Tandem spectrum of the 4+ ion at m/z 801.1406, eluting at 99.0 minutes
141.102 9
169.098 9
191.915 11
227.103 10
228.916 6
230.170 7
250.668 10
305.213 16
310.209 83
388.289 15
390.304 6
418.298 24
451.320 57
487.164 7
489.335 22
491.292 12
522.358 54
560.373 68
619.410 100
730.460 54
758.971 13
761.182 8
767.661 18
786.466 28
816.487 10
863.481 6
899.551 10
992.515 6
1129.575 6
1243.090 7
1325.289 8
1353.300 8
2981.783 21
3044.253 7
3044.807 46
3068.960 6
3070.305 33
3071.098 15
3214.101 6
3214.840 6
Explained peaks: 141.102 int. AP-CO; 169.098 int. AP; 227.103 int. PE; 305.213 cleaved tag; 310.209 y3++; 390.304 a1; 418.298 b1; 451.320 y1; 489.335 b2; 522.358 y2; 560.373 b3; 619.410 y3; 730.460 b8++; 758.971 b9++; 786.466 b5; 816.487 b10++; 863.481 y5; 899.551 b6; 992.515 y6; 1243.090 b17-H3PO4++
Peptide candidates:
* (tmtpro)-IAAPELQK(tmtpro)GDS(ph)DS(ph)EEDEPAK(tmtpro), 99%
Monoisotopic mass: 3200.5349 Da | Intensity explained: 70% | Cleavages seen: 13 of 19 | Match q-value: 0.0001 | Observed mass: 3200.533 Da | Stretches of unproven order: P4-E5, Q7-K8, S11-E14, D16-E17

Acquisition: The sample originates from Mus musculus. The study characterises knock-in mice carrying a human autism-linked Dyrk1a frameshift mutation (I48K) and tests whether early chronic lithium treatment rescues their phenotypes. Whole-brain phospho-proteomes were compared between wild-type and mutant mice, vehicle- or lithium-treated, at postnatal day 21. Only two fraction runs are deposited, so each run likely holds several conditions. Sample details: material: whole brain; time: postnatal day 21; extract: phosphopeptide immunoaffinity enrichment. The digestion used trypsin. Instrument = Orbitrap Fusion; fragmentation = HCD.